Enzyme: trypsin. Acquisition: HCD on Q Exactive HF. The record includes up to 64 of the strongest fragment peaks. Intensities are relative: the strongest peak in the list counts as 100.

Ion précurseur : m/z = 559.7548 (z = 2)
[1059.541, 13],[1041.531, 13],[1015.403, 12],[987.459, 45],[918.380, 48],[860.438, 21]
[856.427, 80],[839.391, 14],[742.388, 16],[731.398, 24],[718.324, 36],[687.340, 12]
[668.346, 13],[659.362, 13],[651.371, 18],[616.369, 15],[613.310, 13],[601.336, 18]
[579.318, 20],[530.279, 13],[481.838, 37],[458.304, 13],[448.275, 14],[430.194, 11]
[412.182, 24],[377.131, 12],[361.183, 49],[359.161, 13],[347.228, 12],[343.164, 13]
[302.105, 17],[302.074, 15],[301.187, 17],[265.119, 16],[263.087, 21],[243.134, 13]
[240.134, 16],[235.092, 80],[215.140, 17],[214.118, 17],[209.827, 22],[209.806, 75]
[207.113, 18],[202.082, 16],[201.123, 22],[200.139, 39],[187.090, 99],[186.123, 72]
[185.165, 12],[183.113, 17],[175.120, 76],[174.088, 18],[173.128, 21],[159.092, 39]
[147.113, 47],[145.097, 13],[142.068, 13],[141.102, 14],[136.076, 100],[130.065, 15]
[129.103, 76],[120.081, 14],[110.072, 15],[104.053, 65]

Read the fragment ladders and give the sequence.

For the precursor at m/z 559.7548 in charge state 2+, the neutral mass is 1117.495 Da.

We read the y series from the C-terminus, starting from water plus a proton (19.018):
y1 147.113: +128.095 = K
y3 347.228: +200.115 = perhaps L/I + S, or T + V (order unknown)
y4 448.275: +101.047 = T
y5 579.318: +131.043 = M
y6 742.388: +163.070 = Y
y7 856.427: +114.039 = N
y8 987.459: +131.032 = M
How far from the last y ion to MH+? 131.04 = M

Stepping through the b ions from the N-terminus, beginning from a proton (1.007):
b2 263.087: +262.080 = perhaps D + F, or D + M(+15.99), or M + M (order unknown)
b3 377.131: +114.044 = N

Together the steps give MMNYMT(200.115 Da)K, with each open stretch written as its mass.

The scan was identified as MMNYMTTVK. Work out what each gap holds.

Gap 200.115 -> TV (200.116)
The peptide's calculated mass is 1117.497 Da.

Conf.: 0.99
Peak identities:
104.053 → immonium M
129.103 → y1-H2O
136.076 → immonium Y
147.113 → y1
235.092 → a2
263.087 → b2
347.228 → y3
377.131 → b3
448.275 → y4
579.318 → y5
742.388 → y6
839.391 → y7-NH3
856.427 → y7
987.459 → y8